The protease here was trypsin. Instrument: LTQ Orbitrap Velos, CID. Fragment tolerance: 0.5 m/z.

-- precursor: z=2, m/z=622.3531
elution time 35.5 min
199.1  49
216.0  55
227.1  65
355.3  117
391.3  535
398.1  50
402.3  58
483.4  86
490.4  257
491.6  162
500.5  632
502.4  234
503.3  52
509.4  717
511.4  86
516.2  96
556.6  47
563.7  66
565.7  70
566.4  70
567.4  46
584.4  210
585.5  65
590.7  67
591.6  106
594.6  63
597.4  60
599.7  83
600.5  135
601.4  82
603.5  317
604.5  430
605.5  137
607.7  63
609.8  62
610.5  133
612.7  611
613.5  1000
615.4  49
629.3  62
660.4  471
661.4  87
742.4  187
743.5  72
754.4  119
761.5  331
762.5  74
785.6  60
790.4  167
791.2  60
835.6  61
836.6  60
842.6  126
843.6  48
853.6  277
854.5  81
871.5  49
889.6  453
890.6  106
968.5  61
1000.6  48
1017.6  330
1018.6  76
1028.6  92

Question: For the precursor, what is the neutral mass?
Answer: 1242.692 Da, i.e. (m/z − 1.00728) × 2.

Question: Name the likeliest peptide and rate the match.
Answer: LIQQTGLVSER (confidence 99%)

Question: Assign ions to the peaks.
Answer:
mz,ion
227.1,b2+
355.3,b3+
391.3,y3+
483.4,b4+
490.4,y4+
509.4,y9++
566.4,b5-H2O+
584.4,b5+
603.5,y5+
613.5,parent-H2O++
660.4,y6+
661.4,y6+ iso1
754.4,b7+
761.5,y7+
762.5,y7+ iso1
835.6,b8-H2O+
853.6,b8+
854.5,b8+ iso1
871.5,y8-H2O+
889.6,y8+
890.6,y8+ iso1
1000.6,y9-NH3+
1017.6,y9+
1018.6,y9+ iso1

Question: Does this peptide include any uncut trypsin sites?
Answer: There are none.

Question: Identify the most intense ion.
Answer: m/z 613.5 = parent-H2O++; the whole peptide after loss of water.